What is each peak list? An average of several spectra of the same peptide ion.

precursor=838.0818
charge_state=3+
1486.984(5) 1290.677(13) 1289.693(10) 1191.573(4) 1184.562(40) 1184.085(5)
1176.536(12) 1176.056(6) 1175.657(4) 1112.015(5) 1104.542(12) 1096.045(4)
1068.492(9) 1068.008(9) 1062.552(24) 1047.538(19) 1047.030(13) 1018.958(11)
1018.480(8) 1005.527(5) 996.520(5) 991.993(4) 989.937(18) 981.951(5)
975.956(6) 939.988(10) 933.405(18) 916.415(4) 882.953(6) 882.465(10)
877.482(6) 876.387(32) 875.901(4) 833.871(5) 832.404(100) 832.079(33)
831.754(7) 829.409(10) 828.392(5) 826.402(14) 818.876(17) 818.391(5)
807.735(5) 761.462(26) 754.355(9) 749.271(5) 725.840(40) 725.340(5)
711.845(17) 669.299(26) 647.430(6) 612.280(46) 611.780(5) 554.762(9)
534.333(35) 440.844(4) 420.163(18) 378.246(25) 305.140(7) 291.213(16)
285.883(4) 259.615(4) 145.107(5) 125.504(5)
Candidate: [iTRAQ4plex]-C[Carbamidomethyl]DTNNSK[iTRAQ4plex]DNIGEDNLGVSK[iTRAQ4plex]
Estimated confidence: 99%
Mods: an iTRAQ 4-plex tag on the N-terminus, carbamidomethylation on C1, an iTRAQ 4-plex tag on K7 and an iTRAQ 4-plex tag on K19; Elemental formula: C93[13C]9H170N29[15N]3O39S; Monoisotopic mass: 2511.2237 Da; Matched intensity: 74%; Stretches of unproven order: S6-K7
Identified fragments: parent-NH3 3+ at 832.404 | b8 2+ at 612.280 | b10 2+ at 725.840 | y4 at 534.333 | parent-H2O 3+ at 832.079 | b13 2+ at 876.387 | b9 2+ at 669.299 | y6 at 761.462 | y2 at 378.246 | y9 at 1062.552 | y17 2+ isotope at 1047.538 | b14 2+ at 933.405 | b2 at 420.163 | b15 2+ at 989.937 | b12 2+ at 818.876 | y1 at 291.213 | y17 2+ at 1047.030 | y11 isotope at 1290.677 | y18 2+ at 1104.542 | y11 at 1289.693 | y14 2+ at 882.465 | b7 2+ at 554.762 | b17 2+ isotope at 1068.492 | b17 2+ at 1068.008 | b11 2+ at 754.355 | b16 2+ at 1018.480 | b1 at 305.140 | y14 2+ isotope at 882.953 | y5 at 647.430 | intact tag at 145.107 | y8 at 1005.527 | y16 2+ at 996.520 | y18-NH3 2+ at 1096.045 | y10 at 1175.657

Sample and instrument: The specimen is from Plasmodium falciparum. Tandem mass spectra were obtained by HCD.